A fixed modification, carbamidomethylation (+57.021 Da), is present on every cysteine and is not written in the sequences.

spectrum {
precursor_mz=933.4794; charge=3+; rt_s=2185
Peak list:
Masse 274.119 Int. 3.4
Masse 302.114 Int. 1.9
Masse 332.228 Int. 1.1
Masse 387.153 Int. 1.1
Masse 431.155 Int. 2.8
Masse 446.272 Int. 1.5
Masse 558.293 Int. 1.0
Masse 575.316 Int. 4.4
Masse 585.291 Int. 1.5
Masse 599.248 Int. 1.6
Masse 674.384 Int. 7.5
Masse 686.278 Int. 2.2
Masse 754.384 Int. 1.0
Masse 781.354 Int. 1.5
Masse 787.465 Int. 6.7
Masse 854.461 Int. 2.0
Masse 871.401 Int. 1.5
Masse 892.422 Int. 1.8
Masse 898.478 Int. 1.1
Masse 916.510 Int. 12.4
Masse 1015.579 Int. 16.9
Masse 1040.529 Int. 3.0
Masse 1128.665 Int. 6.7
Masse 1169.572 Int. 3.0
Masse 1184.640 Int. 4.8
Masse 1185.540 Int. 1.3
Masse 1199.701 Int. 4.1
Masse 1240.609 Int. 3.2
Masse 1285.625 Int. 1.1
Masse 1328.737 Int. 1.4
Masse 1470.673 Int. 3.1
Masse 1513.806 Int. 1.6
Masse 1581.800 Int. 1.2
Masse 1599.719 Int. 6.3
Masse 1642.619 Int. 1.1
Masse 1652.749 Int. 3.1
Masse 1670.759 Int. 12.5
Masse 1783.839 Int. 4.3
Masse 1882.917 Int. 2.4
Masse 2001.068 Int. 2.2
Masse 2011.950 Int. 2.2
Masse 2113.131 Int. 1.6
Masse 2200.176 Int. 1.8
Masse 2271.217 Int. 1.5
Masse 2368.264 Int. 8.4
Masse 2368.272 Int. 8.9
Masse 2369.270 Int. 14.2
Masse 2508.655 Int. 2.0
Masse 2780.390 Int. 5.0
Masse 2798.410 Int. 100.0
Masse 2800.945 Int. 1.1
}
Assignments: 332.228 y(3) +GKK | 446.272 y(4) +N | 575.316 y(5) +E | 674.384 y(6) +V | 787.465 y(7) +L | 916.510 y(8) +E | 1015.579 y(9) +V | 1128.665 y(10) +I | 1199.701 y(11) +A | 1328.737 y(12) +E | 2113.131 y(19) | 2200.176 y(20) +S | 2271.217 y(21) +A | 2368.264 y(22) +P | 1184.640 y(22)^2+ | 302.114 b(3) +N[-17.0265]GF | 431.155 b(4) +E | 599.248 b(6) +PA | 686.278 b(7) +S | 1185.540 b(11) | 1470.673 b(14) +VGE | 1599.719 b(15) +E | 1670.759 b(16) +A | 1783.839 b(17) +I | 892.422 b(17)^2+ | 1882.917 b(18) +V | 2011.950 b(19) +E | 558.293 y(5)-NH3 | 781.354 b(8)-H2O | 1652.749 b(16)-H2O | 274.119 a(3) | 2798.410 precursor | 387.153 internal-GEEA | 2369.270 y(22) M+1
Putative peptide: N[-17.0265]GFEPASLKEEVGEEAIVELVENGKK [70%]

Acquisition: Sample from Mus musculus. Proteins interacting with YBX1 were immunoprecipitated from total lysate of mouse bone marrow myeloma cells using a YBX1 antibody and identified by mass spectrometry. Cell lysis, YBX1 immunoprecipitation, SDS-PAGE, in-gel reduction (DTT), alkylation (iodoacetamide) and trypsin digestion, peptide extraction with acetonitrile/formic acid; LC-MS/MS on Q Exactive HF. The sample: material: bone marrow myeloma cells; treatment: immunoprecipitation with anti-YBX1 antibody; extract: YBX1 immunoprecipitate, in-gel trypsin digest. Cleavage enzyme: trypsin. How were the spectra acquired? On Q Exactive HF, using CID.